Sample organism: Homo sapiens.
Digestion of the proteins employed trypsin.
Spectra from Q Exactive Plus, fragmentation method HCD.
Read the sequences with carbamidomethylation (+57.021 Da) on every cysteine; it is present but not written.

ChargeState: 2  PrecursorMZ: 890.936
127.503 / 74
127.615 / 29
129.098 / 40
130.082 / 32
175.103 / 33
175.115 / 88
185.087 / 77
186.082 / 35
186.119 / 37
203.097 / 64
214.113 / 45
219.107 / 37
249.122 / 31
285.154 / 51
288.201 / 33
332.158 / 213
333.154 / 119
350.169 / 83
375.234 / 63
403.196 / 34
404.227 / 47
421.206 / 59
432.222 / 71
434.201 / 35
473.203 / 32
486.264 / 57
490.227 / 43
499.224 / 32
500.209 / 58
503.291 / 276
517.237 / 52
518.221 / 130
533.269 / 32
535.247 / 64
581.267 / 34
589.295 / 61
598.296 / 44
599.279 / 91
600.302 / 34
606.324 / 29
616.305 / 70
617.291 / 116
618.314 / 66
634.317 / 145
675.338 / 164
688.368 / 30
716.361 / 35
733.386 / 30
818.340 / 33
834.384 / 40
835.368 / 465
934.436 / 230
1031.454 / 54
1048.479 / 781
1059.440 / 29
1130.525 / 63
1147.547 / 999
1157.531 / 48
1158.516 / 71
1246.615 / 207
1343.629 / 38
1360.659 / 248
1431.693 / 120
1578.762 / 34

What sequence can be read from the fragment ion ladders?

The precursor sits at m/z 890.936 with charge 2+, so the neutral mass is 1779.857 Da.

y ladder (C-terminus first), start = water + proton (19.018):
y2 288.201: +269.183 = a gap that could be L/I + R
y3 375.234: +87.033 = S
y4 503.291: +128.057 = Q
y5 618.314: +115.023 = a gap consistent with D
y6 675.338: +57.024 = G
y7 835.368: +160.030 = C(+57.02)
y8 934.436: +99.068 = V
y9 1048.479: +114.043 = N
y10 1147.547: +99.068 = V
y11 1246.615: +99.068 = V
y12 1360.659: +114.044 = N
y13 1431.693: +71.034 = A
y14 1578.762: +147.069 = F
The gap from the last y ion to the whole peptide (MH+) is 202.10, which corresponds to a gap consistent with T + T

Beginning at a proton (1.007), read the b ions from the N-terminus:
b 350.169: +349.162 = a gap that could be W + Y
b 421.206: +71.037 = A
b 535.247: +114.041 = N
b 634.317: +99.070 = V
b 733.386: +99.069 = V

That gives <gap 202.10>FANVVNVCG<gap 115.023>QS<gap 269.183>; these steps do not settle the rest.

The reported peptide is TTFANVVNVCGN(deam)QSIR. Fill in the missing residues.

202.10 Da is TT, whose residues add up to 202.095.
115.023 Da is N(deam), whose residues add up to 115.027.
269.183 Da is IR, whose residues add up to 269.185.
The peptide's calculated mass is 1779.857 Da.

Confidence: 0.98
Annotated peaks:
ion	m/z
int(TF)	249.122
int(ANV)	285.154
y2	288.201
b3-H2O	332.158
int(FAN)	333.154
b3	350.169
y3	375.234
b4-H2O	403.196
b4	421.206
int(FANV)	432.222
int(TFAN)	434.201
y4-NH3	486.264
y4	503.291
b5-H2O	517.237
b5-NH3	518.221
b5	535.247
y5-H2O	600.302
a6	606.324
b6-H2O	616.305
b6-NH3	617.291
y5	618.314
b6	634.317
y6	675.338
b7	733.386
y7-NH3	818.340
y7	835.368
y8	934.436
y9-NH3	1031.454
y9	1048.479
y10-NH3	1130.525
y10	1147.547
y11	1246.615
y12-NH3	1343.629
y12	1360.659
y13	1431.693
y14	1578.762